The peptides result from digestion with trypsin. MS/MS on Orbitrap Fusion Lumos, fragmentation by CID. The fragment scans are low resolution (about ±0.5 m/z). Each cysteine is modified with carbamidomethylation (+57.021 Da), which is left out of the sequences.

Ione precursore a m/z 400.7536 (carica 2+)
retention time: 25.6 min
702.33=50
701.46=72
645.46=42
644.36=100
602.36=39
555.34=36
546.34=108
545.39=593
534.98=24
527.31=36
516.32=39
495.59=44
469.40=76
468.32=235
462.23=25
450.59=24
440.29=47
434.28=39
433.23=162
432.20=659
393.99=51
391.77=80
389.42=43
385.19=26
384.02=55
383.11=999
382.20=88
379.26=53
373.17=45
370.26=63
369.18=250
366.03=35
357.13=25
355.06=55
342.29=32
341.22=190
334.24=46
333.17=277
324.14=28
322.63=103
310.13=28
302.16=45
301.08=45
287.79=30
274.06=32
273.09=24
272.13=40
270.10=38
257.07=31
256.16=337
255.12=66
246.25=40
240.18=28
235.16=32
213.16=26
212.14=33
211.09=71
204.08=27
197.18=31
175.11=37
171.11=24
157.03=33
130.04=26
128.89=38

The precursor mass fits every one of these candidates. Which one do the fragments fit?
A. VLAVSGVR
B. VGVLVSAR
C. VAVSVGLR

VGVLVSAR (B). Series b and y, matched ions: 6 for A, 14 for B and 6 for C.

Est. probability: 99%
Labelled peaks: 175.11 y1, 246.25 y2, 256.16 b3, 322.63 y6++, 333.17 y3, 341.22 a4, 369.18 b4, 370.26 b4 M+1, 391.77 parent-H2O++, 432.20 y4, 433.23 y4 M+1, 468.32 b5, 469.40 b5 M+1, 545.39 y5, 546.34 y5 M+1, 555.34 b6, 644.36 y6, 645.46 y6 M+1, 701.46 y7